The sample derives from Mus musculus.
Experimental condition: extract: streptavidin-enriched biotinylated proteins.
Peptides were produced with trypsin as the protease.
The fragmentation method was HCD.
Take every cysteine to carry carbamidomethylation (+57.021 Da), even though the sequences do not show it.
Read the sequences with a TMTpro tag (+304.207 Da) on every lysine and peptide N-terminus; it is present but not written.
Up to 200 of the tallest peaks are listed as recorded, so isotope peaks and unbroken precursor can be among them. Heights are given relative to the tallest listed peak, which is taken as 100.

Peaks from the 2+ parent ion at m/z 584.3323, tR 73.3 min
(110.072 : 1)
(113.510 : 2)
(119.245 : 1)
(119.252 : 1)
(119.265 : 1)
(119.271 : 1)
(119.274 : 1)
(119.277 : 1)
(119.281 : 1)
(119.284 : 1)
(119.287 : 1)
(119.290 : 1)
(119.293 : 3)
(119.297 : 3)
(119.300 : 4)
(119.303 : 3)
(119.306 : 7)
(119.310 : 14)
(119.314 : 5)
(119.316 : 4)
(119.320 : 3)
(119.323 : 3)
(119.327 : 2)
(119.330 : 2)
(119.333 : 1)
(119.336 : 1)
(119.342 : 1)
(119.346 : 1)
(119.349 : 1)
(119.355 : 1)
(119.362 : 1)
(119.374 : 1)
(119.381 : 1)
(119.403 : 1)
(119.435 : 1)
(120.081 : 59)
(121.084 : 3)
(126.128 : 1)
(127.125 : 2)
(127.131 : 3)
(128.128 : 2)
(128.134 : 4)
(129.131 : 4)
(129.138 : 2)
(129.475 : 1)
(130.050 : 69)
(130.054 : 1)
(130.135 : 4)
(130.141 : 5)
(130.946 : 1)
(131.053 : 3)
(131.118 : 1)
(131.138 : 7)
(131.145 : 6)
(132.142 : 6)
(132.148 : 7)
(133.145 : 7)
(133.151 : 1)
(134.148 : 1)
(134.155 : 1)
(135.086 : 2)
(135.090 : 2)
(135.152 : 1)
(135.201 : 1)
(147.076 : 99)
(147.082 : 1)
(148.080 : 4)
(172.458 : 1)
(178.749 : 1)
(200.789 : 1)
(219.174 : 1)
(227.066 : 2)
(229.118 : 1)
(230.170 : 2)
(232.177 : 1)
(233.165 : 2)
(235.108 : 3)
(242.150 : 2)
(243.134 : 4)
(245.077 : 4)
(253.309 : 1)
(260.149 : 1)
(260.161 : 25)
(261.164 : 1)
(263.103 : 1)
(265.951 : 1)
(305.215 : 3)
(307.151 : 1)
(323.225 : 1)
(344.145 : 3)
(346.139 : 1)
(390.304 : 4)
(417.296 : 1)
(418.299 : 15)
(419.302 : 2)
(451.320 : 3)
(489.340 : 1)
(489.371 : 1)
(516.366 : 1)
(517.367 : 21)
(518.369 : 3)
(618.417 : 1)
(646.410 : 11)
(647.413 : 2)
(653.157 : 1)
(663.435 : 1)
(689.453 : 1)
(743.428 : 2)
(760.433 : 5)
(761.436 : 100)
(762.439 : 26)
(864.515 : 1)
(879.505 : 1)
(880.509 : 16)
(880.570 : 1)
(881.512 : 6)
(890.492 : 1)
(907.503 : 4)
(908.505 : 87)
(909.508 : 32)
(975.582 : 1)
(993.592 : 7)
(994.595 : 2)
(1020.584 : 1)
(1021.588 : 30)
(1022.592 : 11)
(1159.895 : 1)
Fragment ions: y1 +Q 147.076; y2 +L 260.161; b1 +L 418.299; b2 +V 517.367; b3 +E 646.410; b4 +D 761.436; b5 +F 908.505; b6 +L 1021.588; y2-H2O 242.150; y2-NH3 243.134; b4-H2O 743.428; b5-H2O 890.492; a1 390.304; a2 489.371; a3 618.417; a5 880.509; a6 993.592; int. ED-H2O 227.066; int. VE 229.118; int. DF-CO 235.108; int. ED 245.077; int. DF 263.103; int. VED 344.145; imm(F) 120.081; cleaved tag 305.215; reporter ion 126.128; reporter ion 127.125; reporter ion 127.131; reporter ion 128.128; reporter ion 128.134; reporter ion 129.131; reporter ion 129.138; reporter ion 130.135; reporter ion 130.141; reporter ion 131.138; reporter ion 131.145; reporter ion 132.142; reporter ion 132.148; reporter ion 133.145; reporter ion 133.151; reporter ion 134.148; reporter ion 134.155; reporter ion 135.152; imm(F) M+1 121.084; y1 M+1 148.080; y2 M+1 261.164; b1 M+1 419.302; b2 M+1 518.369; b3 M+1 647.413; b4 M+1 762.439; a5 M+1 881.512; b5 M+1 909.508; a6 M+1 994.595; b6 M+1 1022.592
Proposed peptide: LVEDFLQ
Reliability: probable
Next best: none found
Mods: only the fixed ones
Explained intensity: 77%
Bonds covered: 6 of 6
Measured neutral mass: 1166.650 Da